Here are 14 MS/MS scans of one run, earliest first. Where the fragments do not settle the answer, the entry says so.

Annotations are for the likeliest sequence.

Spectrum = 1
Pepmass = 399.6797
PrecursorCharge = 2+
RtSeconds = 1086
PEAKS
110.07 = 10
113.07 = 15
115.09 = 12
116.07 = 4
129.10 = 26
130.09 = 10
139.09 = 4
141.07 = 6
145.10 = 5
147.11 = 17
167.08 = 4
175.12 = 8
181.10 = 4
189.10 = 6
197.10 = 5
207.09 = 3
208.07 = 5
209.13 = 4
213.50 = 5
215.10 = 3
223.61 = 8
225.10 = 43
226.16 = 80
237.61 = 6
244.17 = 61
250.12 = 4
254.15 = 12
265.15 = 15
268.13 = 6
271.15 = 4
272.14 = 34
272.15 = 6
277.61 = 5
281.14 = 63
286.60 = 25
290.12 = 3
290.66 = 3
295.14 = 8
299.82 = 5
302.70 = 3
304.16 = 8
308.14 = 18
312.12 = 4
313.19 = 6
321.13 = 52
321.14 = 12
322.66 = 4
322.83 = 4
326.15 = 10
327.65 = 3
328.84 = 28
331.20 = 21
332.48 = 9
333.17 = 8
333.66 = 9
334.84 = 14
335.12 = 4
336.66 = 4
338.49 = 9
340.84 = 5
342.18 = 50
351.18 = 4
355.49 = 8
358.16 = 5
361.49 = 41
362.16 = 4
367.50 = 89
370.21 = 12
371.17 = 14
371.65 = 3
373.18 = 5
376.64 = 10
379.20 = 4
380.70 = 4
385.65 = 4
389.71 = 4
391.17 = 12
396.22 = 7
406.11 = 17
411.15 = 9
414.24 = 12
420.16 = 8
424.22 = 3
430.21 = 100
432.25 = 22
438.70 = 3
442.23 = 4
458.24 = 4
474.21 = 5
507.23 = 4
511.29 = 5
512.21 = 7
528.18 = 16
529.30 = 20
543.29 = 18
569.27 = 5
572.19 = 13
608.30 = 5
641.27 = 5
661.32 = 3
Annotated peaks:
147.11 → y1
331.20 → y3
432.25 → y4
529.30 → y5
265.15 → y5^2
129.10 → y1-H2O
130.09 → y1-NH3
313.19 → y3-H2O
414.24 → y4-H2O
511.29 → y5-H2O
268.13 → b3-H3PO4
Putative IDs:
* S[Phospho]TPTPSK isolated at M+1 (prob. 20%)
* KPGSS[Phospho]SR (prob. 15%)
* KPGS[Phospho]SSR (prob. 10%)
* KPGSSS[Phospho]R (prob. 10%)

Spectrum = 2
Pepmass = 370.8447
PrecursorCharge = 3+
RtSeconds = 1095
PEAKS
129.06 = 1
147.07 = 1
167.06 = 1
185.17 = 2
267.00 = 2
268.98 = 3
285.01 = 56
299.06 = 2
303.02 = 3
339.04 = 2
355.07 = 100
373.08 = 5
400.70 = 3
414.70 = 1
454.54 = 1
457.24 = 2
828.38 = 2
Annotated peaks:
400.70 → y7-H3PO4^2
457.24 → y8-H3PO4^2
185.17 → a2
Putative IDs:
* VIS[Phospho]PSEDRK (prob. 85%)

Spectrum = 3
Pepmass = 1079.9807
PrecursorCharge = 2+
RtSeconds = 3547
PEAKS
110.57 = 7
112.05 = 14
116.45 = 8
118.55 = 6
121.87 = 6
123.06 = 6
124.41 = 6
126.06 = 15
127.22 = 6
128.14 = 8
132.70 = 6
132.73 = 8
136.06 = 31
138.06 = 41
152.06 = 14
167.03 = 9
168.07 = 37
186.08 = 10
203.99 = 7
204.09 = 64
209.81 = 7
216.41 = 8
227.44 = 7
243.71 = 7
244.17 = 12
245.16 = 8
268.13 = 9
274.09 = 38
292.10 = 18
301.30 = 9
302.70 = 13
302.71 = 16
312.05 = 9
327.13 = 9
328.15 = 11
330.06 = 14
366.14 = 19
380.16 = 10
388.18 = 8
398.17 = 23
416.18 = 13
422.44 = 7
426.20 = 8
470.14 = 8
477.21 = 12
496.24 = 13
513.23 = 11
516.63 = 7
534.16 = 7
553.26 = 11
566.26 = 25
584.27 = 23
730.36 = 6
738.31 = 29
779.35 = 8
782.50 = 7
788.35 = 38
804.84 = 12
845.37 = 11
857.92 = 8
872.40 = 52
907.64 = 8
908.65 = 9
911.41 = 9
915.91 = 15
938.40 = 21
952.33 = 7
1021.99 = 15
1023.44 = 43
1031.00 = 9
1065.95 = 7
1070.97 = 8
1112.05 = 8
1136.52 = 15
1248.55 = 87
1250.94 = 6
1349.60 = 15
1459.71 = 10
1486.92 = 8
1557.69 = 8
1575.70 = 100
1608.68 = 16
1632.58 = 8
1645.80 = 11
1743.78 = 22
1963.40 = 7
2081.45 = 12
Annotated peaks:
244.17 → y2
738.31 → y6
1023.44 → y9
1248.55 → y11
1349.60 → y12
1575.70 → y14
788.35 → y14^2
1743.78 → y16
872.40 → y16^2
915.91 → y17^2
416.18 → b5
513.23 → b6
584.27 → b7
911.41 → b10
1136.52 → b12
1557.69 → y14-H2O
779.35 → y14-H2O^2
1645.80 → y16-H3PO4
398.17 → b5-H2O
566.26 → b7-H2O
388.18 → a5
1031.00 → prec-H3PO4^2
1070.97 → prec-H2O^2
328.15 → internal PET
496.24 → internal PAPET
553.26 → internal PETPQ
Putative IDs:
* EGAASPAPETPQPTSPETS[Phospho]PK (prob. 85%)
* EGAASPAPETPQPTSPET[Phospho]SPK (prob. 5%)
The site of the modification is ambiguous.

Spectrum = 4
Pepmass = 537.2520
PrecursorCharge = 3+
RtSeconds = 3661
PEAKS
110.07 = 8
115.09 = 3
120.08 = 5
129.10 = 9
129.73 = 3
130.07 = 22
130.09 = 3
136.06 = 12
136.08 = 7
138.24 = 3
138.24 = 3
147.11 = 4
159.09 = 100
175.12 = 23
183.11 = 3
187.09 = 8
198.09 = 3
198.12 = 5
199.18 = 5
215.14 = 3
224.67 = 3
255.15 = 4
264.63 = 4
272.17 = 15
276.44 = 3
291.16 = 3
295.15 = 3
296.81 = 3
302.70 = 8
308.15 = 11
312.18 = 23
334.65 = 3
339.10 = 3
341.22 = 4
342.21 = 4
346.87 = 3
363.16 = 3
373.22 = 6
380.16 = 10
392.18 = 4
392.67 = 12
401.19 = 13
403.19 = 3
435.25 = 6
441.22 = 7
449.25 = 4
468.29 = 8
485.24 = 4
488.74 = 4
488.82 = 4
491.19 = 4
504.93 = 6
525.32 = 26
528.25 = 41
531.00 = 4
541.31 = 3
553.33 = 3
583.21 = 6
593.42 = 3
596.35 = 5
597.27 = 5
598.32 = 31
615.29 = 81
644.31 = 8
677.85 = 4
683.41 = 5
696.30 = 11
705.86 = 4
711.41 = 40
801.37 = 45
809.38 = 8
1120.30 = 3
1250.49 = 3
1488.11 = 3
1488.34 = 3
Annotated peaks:
175.12 → y1
312.18 → y2
441.22 → y3
528.25 → y4
264.63 → y4^2
615.29 → y5
308.15 → y5^2
801.37 → y6
401.19 → y6^2
583.21 → b5
696.30 → b6
809.38 → b7
295.15 → y2-NH3
597.27 → y5-H2O
392.18 → y6-H2O^2
392.67 → y6-NH3^2
705.86 → y12-H3PO4^2
485.24 → b5-H3PO4
598.32 → b6-H3PO4
711.41 → b7-H3PO4
449.25 → b8-H3PO4^2
110.07 → imm. H
159.09 → imm. W
Putative IDs:
* TGS[Phospho]KELLWSSEHR (prob. 85%)
* T[Phospho]GSKELLWSSEHR (prob. 15%)
The site of the modification is ambiguous.

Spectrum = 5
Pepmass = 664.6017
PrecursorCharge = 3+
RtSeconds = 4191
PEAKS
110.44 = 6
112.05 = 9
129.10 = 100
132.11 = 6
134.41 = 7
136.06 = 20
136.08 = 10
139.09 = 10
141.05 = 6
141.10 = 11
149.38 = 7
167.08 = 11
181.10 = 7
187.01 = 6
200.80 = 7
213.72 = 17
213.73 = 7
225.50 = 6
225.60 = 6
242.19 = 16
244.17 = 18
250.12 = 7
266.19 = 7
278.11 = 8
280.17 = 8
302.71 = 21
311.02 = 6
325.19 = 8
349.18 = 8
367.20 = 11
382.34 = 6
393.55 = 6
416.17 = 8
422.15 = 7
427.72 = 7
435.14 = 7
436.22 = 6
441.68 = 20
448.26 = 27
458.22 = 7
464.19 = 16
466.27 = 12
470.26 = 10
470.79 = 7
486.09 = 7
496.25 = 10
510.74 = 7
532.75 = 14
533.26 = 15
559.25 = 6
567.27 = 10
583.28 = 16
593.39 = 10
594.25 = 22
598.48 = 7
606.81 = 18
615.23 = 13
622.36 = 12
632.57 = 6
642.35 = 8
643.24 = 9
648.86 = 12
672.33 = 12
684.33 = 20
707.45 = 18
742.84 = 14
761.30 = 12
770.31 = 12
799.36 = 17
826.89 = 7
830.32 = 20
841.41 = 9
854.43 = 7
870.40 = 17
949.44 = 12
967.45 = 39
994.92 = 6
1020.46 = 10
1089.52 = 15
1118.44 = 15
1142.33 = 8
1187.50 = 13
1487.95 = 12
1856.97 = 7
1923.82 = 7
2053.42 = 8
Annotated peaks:
349.18 → y3
496.25 → y4
583.28 → y5
684.33 → y6
799.36 → y7
870.40 → y8
967.45 → y9
532.75 → y10^2
435.14 → b3
761.30 → b6
949.44 → y9-H2O
567.27 → y11-H3PO4^2
615.23 → b5-H2O
830.32 → b7-H3PO4
464.19 → b8-H3PO4^2
533.26 → y10^2 isotope
Putative IDs:
* [Gln->pyro-Glu]-QRS[Phospho]PTQS[Phospho]PPADTSFSSR (prob. 95%)

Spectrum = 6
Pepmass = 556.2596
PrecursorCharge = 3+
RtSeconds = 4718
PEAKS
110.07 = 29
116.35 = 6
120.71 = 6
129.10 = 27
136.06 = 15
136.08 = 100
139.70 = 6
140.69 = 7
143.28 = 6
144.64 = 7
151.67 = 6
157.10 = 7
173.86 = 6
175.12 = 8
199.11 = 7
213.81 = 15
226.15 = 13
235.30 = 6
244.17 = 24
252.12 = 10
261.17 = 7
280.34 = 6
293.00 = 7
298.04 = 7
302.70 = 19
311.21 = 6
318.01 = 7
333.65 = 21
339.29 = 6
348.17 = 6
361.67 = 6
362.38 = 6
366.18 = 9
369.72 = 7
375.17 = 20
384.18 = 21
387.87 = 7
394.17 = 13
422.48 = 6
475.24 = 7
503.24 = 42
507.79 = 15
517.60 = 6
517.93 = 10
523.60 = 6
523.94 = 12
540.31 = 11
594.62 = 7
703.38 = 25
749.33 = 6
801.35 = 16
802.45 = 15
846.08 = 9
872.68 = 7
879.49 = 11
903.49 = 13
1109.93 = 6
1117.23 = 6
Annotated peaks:
244.17 → y2
801.35 → y6
366.18 → b3
503.24 → b4
252.12 → b4^2
333.65 → b5^2
384.18 → b6^2
129.10 → y1-H2O
226.15 → y2-H2O
157.10 → y3-H3PO4^2
540.31 → y5-H3PO4
703.38 → y6-H3PO4
802.45 → y7-H3PO4
903.49 → y8-H3PO4
348.17 → b3-H2O
749.33 → b6-H2O
375.17 → b6-H2O^2
475.24 → a4
523.60 → prec-H3PO4^3
110.07 → imm. H
136.08 → imm. Y
Putative IDs:
* HLDHYTVYNLS[Phospho]PK (prob. 99%)

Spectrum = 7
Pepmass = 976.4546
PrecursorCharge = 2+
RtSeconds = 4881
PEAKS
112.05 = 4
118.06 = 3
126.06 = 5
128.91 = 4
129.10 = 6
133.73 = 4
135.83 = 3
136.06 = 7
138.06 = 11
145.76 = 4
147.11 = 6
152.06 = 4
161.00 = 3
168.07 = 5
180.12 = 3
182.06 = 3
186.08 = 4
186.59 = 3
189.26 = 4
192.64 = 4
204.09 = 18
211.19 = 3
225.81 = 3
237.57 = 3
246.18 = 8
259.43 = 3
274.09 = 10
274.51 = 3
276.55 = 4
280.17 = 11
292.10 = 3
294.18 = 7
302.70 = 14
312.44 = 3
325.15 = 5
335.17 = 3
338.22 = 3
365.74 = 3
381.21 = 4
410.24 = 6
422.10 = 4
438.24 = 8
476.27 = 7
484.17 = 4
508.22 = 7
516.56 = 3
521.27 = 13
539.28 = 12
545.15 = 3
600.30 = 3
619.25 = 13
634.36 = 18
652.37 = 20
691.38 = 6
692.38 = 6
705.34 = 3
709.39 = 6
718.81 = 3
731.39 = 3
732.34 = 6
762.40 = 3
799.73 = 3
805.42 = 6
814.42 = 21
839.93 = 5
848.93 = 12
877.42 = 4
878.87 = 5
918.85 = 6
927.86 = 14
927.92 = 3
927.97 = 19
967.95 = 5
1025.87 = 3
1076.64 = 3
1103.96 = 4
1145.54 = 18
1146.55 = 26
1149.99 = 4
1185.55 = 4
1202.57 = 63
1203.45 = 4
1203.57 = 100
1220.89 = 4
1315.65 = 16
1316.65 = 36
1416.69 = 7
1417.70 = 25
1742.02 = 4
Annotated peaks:
147.11 → y1
246.18 → y2
476.27 → y4
762.40 → y7
877.42 → y8
1145.54 → y11
1202.57 → y12
1315.65 → y13
1416.69 → y14
129.10 → y1-H2O
325.15 → b4-H3PO4
438.24 → b5-H3PO4
539.28 → b6-H3PO4
619.25 → b6-H2O
652.37 → b7-H3PO4
732.34 → b7-H2O
709.39 → b8-H3PO4
967.95 → prec-NH3^2
Putative IDs:
* TGS[Phospho]PLTIGPGNDQSATEVK (prob. 80%)
* T[Phospho]GSPLTIGPGNDQSATEVK (prob. 20%)
The site of the modification is ambiguous.

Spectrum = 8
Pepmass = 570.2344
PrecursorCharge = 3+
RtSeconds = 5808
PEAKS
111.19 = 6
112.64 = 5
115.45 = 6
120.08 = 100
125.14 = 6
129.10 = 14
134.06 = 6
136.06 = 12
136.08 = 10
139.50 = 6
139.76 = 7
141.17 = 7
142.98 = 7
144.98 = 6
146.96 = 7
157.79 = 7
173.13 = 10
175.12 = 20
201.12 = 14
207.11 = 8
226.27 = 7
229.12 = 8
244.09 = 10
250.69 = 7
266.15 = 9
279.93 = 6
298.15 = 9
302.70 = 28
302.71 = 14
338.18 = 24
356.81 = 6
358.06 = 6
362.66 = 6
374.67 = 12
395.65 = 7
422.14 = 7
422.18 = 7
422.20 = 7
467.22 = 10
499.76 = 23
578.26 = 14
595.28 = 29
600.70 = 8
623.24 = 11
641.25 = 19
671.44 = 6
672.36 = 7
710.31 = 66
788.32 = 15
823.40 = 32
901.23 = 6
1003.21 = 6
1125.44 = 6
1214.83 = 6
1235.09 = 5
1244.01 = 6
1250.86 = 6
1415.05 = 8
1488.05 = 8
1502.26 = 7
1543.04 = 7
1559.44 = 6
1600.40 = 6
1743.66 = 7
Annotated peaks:
175.12 → y1
338.18 → y2
467.22 → y3
595.28 → y4
298.15 → y4^2
710.31 → y5
823.40 → y6
578.26 → y4-NH3
641.25 → b7-H3PO4
788.32 → b8-H3PO4
201.12 → internal LD-CO
229.12 → internal LD
244.09 → internal DQ
120.08 → imm. F
136.08 → imm. Y
Putative IDs:
* GSES[Phospho]PNSFLDQEYR (prob. 80%)
* GSESPNS[Phospho]FLDQEYR (prob. 10%)
* GS[Phospho]ESPNSFLDQEYR (prob. 5%)
The site of the modification is ambiguous.

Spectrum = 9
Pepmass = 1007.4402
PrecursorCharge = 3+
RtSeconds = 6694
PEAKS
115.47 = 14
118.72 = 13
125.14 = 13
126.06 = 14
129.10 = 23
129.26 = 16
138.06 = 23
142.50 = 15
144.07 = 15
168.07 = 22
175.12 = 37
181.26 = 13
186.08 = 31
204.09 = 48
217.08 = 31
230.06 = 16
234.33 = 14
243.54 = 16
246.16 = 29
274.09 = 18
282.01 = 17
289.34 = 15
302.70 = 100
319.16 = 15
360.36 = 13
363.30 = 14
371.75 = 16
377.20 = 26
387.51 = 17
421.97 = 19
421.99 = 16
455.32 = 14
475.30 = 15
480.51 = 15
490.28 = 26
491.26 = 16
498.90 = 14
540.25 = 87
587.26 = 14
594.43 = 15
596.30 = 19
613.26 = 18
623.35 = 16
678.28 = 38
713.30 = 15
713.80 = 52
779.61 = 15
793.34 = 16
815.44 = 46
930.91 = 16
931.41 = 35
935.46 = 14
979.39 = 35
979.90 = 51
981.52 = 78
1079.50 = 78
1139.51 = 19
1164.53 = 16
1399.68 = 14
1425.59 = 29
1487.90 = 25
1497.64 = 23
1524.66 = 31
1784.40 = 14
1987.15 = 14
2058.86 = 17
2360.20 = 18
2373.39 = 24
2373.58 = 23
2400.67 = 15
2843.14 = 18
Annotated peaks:
175.12 → y1
246.16 → y2
377.20 → y3
490.28 → y4
815.44 → y7
1079.50 → y9
540.25 → y9^2
613.26 → b12^2
1425.59 → b14
713.30 → b14^2
1524.66 → b15
981.52 → y9-H3PO4
491.26 → y9-H3PO4^2
Putative IDs:
* DM[Oxidation]PHPLAGSSSEEAVGGDSTPS[Phospho]PDLLMAR (prob. 90%)

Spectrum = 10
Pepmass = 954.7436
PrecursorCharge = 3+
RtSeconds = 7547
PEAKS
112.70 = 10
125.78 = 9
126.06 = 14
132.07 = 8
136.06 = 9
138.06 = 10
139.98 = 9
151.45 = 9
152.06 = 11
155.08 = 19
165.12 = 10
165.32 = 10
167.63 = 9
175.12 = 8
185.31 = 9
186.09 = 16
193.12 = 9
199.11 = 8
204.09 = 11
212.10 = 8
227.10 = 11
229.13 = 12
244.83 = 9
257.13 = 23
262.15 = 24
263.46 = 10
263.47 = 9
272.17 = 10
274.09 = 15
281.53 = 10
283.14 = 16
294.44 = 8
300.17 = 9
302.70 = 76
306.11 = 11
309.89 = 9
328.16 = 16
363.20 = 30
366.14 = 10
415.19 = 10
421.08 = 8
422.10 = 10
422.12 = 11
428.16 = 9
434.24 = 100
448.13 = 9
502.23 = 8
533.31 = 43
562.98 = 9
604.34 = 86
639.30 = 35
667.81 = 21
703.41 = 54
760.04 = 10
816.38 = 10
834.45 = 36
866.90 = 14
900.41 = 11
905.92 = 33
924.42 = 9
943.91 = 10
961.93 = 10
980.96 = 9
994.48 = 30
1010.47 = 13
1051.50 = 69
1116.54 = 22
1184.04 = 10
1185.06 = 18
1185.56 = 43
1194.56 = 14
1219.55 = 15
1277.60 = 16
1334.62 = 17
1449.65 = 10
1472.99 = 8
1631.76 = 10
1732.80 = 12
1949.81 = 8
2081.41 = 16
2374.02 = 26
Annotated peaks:
175.12 → y1
262.15 → y2
363.20 → y3
434.24 → y4
533.31 → y5
604.34 → y6
703.41 → y7
834.45 → y8
994.48 → y9
1051.50 → y10
1277.60 → y12
639.30 → y12^2
1334.62 → y13
667.81 → y13^2
186.09 → b3
257.13 → b4
328.16 → b5
415.19 → b6
502.23 → b7
1631.76 → y16-NH3
816.38 → y16-NH3^2
1732.80 → y17-NH3
866.90 → y17-NH3^2
924.42 → y18-NH3^2
980.96 → y19-NH3^2
900.41 → b11-H3PO4
229.13 → a4
300.17 → a5
155.08 → internal GP
199.11 → internal PE-CO
227.10 → internal PE
Putative IDs:
* GAGAASSTDS[Phospho]LDTLSNGPEGC[Carbamidomethyl]MVAVATSR (prob. 45%)
* GAGAASST[Phospho]DSLDTLSNGPEGC[Carbamidomethyl]MVAVATSR (prob. 15%)
* GAGAASSTDSLDT[Phospho]LSNGPEGC[Carbamidomethyl]MVAVATSR (prob. 10%)
* GAGAASSTDSLDTLS[Phospho]NGPEGC[Carbamidomethyl]MVAVATSR (prob. 10%)
The site of the modification is ambiguous.

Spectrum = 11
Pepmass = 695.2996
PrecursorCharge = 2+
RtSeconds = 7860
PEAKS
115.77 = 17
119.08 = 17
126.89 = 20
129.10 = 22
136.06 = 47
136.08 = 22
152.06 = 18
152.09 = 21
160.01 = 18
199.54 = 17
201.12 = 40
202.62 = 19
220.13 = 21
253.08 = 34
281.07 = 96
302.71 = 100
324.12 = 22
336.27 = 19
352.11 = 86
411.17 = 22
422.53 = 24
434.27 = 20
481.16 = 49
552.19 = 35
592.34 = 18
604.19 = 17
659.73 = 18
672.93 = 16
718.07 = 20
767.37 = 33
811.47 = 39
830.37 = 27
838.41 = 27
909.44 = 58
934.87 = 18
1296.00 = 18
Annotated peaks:
909.44 → y7
481.16 → b4
811.47 → y7-H3PO4
136.08 → imm. Y
Putative IDs:
* SDYDRGRT[Phospho]PSR (prob. 40%)
* SDYDRGRTPS[Phospho]R (prob. 20%)
The site of the modification is ambiguous.

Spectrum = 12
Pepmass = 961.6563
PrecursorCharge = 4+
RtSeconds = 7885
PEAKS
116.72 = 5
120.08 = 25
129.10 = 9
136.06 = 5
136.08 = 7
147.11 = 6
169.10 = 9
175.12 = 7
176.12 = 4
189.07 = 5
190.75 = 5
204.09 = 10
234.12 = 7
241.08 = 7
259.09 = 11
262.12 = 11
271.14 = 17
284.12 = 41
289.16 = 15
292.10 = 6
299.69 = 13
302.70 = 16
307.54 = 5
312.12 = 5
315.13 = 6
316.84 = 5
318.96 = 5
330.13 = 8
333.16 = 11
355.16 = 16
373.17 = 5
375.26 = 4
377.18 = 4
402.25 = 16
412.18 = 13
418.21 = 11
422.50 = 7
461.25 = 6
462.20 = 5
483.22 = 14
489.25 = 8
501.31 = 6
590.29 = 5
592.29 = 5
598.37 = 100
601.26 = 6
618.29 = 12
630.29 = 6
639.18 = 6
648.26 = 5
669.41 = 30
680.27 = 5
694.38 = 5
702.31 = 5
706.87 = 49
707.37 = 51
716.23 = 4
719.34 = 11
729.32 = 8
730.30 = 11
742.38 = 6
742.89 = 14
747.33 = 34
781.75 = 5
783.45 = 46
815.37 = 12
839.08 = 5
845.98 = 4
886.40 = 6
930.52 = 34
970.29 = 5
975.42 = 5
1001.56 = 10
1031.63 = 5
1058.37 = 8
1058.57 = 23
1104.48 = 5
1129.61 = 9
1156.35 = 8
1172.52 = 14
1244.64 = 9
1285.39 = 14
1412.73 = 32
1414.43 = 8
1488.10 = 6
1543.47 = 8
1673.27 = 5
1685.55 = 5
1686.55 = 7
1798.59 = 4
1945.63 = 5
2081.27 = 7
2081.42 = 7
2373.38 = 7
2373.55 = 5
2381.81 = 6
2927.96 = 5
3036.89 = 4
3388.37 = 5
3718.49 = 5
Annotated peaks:
175.12 → y1
289.16 → y2
402.25 → y3
501.31 → y4
598.37 → y5
299.69 → y5^2
669.41 → y6
783.45 → y7
930.52 → y8
1001.56 → y9
1058.57 → y10
1129.61 → y11
1244.64 → y12
1412.73 → y14
706.87 → y14^2
742.38 → y15^2
271.14 → b3
418.21 → b4
489.25 → b5
618.29 → b6
747.33 → b7
975.42 → b9
601.26 → b6-NH3
729.32 → b7-H2O
730.30 → b7-NH3
129.10 → a2
461.25 → a5
590.29 → a6
719.34 → a7
169.10 → internal AP
234.12 → internal NF-CO
241.08 → internal EE-H2O
259.09 → internal EE
262.12 → internal NF
284.12 → internal PAD
312.12 → internal AEE-H2O
315.13 → internal ADAG
330.13 → internal AEE
333.16 → internal NFA
355.16 → internal APAD
412.18 → internal PADAG
462.20 → internal NFAE
483.22 → internal PADAGA
120.08 → imm. F
707.37 → y14^2 isotope
Putative IDs:
* GVNFAEEPMQSDS[Phospho]EDGEEEEAAPADAGAFNAPVINR (prob. 50%)
* GVNFAEEPMQS[Phospho]DSEDGEEEEAAPADAGAFNAPVINR (prob. 45%)
The site of the modification is ambiguous.

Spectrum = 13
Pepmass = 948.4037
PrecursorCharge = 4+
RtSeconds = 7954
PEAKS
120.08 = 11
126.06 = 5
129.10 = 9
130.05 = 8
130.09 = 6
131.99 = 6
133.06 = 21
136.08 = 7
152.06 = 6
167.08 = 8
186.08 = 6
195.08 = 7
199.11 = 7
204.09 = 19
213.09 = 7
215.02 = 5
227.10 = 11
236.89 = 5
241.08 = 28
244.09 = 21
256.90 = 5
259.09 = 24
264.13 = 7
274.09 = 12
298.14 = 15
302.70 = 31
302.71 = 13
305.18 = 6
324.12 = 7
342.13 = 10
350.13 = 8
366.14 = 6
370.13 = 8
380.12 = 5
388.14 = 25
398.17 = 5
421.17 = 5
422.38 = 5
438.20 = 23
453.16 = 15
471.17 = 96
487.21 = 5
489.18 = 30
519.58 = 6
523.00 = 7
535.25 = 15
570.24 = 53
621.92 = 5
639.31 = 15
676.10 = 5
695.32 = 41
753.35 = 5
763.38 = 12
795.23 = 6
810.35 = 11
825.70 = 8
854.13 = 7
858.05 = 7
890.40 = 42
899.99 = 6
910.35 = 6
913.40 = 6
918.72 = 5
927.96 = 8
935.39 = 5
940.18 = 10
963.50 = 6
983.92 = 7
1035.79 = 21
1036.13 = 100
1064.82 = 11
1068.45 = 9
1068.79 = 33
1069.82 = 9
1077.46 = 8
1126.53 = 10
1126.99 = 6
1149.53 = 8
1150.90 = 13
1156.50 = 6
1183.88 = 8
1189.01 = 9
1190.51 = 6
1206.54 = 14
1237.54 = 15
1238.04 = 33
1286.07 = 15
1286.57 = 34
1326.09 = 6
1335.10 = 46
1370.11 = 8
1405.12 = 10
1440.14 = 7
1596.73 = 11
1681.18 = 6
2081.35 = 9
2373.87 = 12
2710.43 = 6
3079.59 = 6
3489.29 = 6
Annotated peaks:
695.32 → y5
810.35 → y6
935.39 → y14^2
983.92 → y15^2
1189.01 → y19^2
1237.54 → y20^2
1286.07 → y21^2
1068.45 → y27^3
130.05 → b1
259.09 → b2
388.14 → b3
489.18 → b4
1326.09 → y22-NH3^2
1440.14 → y25-H3PO4^2
241.08 → b2-H2O
370.13 → b3-H2O
471.17 → b4-H2O
570.24 → b5-H2O
298.14 → internal PEA
324.12 → internal DPE-H2O
342.13 → internal DPE
120.08 → imm. F
136.08 → imm. Y
1238.04 → y20^2 isotope
1286.57 → y21^2 isotope
Putative IDs:
* [Acetyl]-SEETVPEAAS[Phospho]PPPPQGQPYFDRFSEDDPEYMR (prob. 90%)

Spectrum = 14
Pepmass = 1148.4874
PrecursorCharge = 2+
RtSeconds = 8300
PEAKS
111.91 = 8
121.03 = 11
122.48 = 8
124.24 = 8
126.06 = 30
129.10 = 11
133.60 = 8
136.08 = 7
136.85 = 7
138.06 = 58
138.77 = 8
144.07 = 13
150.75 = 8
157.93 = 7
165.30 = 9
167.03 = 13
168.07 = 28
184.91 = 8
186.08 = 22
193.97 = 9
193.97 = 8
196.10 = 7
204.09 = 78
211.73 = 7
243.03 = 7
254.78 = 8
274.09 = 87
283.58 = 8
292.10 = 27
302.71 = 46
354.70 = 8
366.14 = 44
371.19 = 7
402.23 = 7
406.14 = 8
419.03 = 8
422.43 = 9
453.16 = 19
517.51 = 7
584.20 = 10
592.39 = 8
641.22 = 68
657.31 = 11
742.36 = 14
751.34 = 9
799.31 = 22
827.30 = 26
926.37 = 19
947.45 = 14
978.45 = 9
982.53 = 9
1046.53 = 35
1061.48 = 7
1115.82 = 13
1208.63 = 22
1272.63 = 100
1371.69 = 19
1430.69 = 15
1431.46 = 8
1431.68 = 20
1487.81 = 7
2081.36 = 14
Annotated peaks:
1046.53 → y10
1272.63 → y12
1371.69 → y13
982.53 → y10-CH4SO
1208.63 → y12-CH4SO
453.16 → b4-H3PO4
584.20 → b5-H3PO4
641.22 → b6-H3PO4
827.30 → b7-H3PO4
926.37 → b8-H3PO4
Putative IDs:
* [Acetyl]-S[Phospho]DPEMGWVPEPPTM[Oxidation]TLGASR (prob. 90%)

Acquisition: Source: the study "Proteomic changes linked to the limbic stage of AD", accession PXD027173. Species sampled: Homo sapiens. Experimental condition: material: brain tissue, hippocampal formation; clinical group: Alzheimer's disease (Braak stage III-IV); extract: Fe(III)-IMAC phosphopeptide enrichment. Proteins were subjected to digestion with trypsin. Spectra from Q Exactive HF, fragmentation method HCD.